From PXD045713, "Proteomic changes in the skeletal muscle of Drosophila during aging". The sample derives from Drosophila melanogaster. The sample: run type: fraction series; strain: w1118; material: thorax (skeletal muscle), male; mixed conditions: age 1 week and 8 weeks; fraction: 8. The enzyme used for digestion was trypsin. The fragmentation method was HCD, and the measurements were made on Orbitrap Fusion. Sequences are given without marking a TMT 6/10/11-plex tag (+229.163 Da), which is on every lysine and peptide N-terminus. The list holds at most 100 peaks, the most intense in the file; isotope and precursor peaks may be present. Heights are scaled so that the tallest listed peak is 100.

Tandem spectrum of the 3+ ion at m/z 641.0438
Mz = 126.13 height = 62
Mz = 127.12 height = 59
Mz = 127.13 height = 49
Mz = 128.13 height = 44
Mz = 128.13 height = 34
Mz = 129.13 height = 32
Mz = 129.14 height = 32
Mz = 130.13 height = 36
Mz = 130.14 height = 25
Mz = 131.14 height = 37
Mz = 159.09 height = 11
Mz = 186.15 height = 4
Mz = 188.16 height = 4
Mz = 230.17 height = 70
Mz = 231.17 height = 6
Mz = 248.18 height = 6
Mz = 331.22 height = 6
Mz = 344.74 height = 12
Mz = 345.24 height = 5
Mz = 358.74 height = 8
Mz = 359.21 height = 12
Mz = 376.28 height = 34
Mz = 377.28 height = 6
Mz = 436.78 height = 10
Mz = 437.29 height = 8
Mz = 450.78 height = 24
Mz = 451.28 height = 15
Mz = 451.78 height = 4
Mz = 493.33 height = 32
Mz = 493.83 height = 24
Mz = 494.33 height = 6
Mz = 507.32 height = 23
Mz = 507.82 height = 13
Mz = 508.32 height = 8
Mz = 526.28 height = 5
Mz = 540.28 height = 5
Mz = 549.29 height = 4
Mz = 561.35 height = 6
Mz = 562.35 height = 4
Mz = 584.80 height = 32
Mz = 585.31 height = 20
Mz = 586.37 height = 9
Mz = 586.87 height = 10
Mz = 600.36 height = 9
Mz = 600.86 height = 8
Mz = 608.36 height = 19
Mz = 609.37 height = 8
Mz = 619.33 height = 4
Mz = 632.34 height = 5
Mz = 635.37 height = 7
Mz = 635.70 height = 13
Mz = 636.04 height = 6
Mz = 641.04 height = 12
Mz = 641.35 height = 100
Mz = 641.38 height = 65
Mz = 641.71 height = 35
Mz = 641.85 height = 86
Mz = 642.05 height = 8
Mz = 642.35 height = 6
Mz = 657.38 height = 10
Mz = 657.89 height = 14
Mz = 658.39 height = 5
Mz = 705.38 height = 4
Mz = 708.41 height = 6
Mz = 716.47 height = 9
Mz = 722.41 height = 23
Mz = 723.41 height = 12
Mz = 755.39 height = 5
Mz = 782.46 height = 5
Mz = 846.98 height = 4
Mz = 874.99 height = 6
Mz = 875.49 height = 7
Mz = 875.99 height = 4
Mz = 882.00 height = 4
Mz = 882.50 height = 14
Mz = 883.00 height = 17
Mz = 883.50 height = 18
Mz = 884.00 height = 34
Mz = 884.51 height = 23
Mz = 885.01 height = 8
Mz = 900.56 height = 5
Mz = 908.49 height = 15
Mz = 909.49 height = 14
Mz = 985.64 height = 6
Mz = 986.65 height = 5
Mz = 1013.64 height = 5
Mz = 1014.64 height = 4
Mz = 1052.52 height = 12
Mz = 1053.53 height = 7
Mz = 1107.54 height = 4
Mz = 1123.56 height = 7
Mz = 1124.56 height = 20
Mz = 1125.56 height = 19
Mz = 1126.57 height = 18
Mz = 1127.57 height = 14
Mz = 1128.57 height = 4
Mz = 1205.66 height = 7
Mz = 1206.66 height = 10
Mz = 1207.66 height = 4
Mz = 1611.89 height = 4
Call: EKPSIWNTMK [secure, 99%]
Modified residues: only the fixed ones
Molecular formula: C79[13C]12H148N17[15N]3O22S
Mass error: -0.8 ppm
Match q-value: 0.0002
Protein: RE03785p (Ugt37D1, Q8SZD9)
Taxon: Drosophila melanogaster
Order not fixed by the main ion series: P3-S4
Ions assigned:
| m/z | ion |
|---|---|
| 230.17 | cleaved tag |
| 126.13 | tag reporter |
| 127.12 | tag reporter |
| 127.13 | tag reporter |
| 128.13 | tag reporter |
| 131.14 | tag reporter |
| 130.13 | tag reporter |
| 128.13 | tag reporter |
| 376.28 | y1 |
| 129.14 | tag reporter |
| 129.13 | tag reporter |
| 130.14 | tag reporter |
| 450.78 | b4^2+ |
| 507.32 | y2 |
| 722.41 | y4 |
| 608.36 | y3 |
| 451.28 | b4^2+ iso1 |
| 908.49 | y5 |
| 657.89 | b7^2+ iso1 |
| 909.49 | y5 iso1 |
| 635.70 | p-17^3+ iso1 |
| 641.04 | p^3+ |
| 723.41 | y4 iso1 |
| 359.21 | b1 |
| 159.09 | immonium W |
| 657.38 | b7^2+ |
| 1206.66 | y8 iso1 |
| 600.36 | b6^2+ |
| 716.47 | b2 |
| 600.86 | b6^2+ iso1 |
| 508.32 | y2 iso1 |
| 609.37 | y3 iso1 |
| 358.74 | b2^2+ |
| 635.37 | p-17^3+ |
| 1205.66 | y8 |
| 331.22 | a1 |
| 636.04 | p-17^3+ iso2 |
| 985.64 | a5 |
| 231.17 | cleaved tag iso1 |
| 377.28 | y1 iso1 |
| 900.56 | b4 |
| 986.65 | a5 iso1 |
| 1013.64 | b5 |
| 658.39 | b7^2+ iso2 |
| 1207.66 | y8 iso2 |
| 451.78 | b4^2+ iso2 |
| 1014.64 | b5 iso1 |
| 705.38 | y4-17 |